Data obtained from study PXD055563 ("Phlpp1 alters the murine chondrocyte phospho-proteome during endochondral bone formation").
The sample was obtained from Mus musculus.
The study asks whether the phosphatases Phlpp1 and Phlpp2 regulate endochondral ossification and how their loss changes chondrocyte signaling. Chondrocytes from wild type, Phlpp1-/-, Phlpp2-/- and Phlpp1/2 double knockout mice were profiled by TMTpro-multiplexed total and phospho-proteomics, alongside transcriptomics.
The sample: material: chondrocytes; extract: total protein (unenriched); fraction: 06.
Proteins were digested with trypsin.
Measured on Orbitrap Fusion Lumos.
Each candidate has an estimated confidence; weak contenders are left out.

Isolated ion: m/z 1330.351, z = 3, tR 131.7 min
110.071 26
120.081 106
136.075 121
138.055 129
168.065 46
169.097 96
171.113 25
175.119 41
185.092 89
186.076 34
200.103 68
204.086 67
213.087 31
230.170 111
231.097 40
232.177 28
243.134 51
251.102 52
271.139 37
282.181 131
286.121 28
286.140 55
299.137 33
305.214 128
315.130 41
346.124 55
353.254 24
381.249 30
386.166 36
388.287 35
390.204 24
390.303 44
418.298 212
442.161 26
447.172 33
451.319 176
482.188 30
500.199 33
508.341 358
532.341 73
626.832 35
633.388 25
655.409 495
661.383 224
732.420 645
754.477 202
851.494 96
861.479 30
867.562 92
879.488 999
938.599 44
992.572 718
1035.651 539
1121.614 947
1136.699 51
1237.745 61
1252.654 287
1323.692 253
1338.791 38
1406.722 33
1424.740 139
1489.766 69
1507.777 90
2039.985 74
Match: [TMTpro]-INEAFIEMATTEDAQAAVDYYTTTPALVFGK[TMTpro] (secure, 99%)
Calculated monoisotopic mass: 3988.0313 Da | Precursor neutral mass: 3988.031 Da | Residues whose order the peaks leave open: T11-A16, A17-Y21
Marked peaks:
120.08: immonium F
136.08: immonium Y
169.10: PA internal
171.11: AV internal
200.10: AQ internal
213.09: TE-H2O internal
231.10: TE internal
243.13: IE internal
271.14: AQA internal
282.18: PAL internal
286.14: AVD internal
305.21: tag ion
315.13: NEA internal
346.12: TED internal
381.25: PALV internal
386.17: DAQA internal
390.20: FIE internal
390.30: a1
418.30: b1
442.16: DYY internal
447.17: TTED internal
451.32: y1
508.34: y2
532.34: b2
633.39: a3
655.41: y3
661.38: b3
732.42: b4
754.48: y4
851.49: a5
861.48: b5-H2O
867.56: y5
879.49: b5
938.60: y6
992.57: b6
1035.65: y7
1121.61: b7
1136.70: y8
1237.75: y9
1252.65: b8
1323.69: b9
1338.79: y10
1406.72: b10-H2O
1424.74: b10
1507.78: b11-H2O
2039.99: b16